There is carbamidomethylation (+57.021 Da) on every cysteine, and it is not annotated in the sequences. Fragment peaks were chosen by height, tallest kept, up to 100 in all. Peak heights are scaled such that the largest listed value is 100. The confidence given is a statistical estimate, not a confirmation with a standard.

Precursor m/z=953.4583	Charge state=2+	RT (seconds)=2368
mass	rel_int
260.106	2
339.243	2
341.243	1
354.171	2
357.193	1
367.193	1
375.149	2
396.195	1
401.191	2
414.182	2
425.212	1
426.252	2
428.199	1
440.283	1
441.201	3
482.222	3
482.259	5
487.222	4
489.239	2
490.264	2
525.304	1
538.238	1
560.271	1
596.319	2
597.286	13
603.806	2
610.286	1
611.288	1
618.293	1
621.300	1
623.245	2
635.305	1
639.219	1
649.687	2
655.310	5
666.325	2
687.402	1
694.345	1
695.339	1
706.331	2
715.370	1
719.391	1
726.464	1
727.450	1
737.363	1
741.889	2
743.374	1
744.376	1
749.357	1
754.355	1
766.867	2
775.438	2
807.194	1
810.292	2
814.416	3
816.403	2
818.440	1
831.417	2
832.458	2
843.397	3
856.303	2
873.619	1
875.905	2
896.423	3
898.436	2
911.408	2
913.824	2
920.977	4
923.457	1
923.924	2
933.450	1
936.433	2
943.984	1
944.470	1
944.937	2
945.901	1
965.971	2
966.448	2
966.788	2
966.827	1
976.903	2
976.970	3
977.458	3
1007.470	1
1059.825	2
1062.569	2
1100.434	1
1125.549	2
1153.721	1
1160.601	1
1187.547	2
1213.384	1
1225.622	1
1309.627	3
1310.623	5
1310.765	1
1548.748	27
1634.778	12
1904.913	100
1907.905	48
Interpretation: VGDPLDPSTQFGAMVSER
Probability correct: 0.90
Alternatives: -
PTMs: none; Elemental formula: C81H128N22O29S; Calculated monoisotopic mass: 1904.8938 Da; Error: +4.3 ppm; Intensity explained: 14%; Cleavages seen: 9 of 17; Protein's organism: Caulobacter vibrioides; Order taken from the database: V1-D3, P4-L5, T9-Q10, G12-A13, V15-R18
Fragment assignments: 490.264 y4, 621.300 y5, 749.357 y7, 896.423 y8, 1125.549 y10, 1309.627 y12, 655.310 y12 2+, 1634.778 y15, 482.259 b5, 597.286 b6, 694.345 b7, 1007.470 y9-NH3, 944.937 p-NH3 2+

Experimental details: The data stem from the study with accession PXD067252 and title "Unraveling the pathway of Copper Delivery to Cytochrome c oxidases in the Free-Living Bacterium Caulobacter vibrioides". Organism of origin: Caulobacter vibrioides NA1000. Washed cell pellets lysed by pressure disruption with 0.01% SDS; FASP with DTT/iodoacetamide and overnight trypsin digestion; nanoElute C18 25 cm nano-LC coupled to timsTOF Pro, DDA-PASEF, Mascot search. Experimental condition: strain: NA1000; material: whole cells. The digesting enzyme was trypsin. Acquired on timsTOF Pro.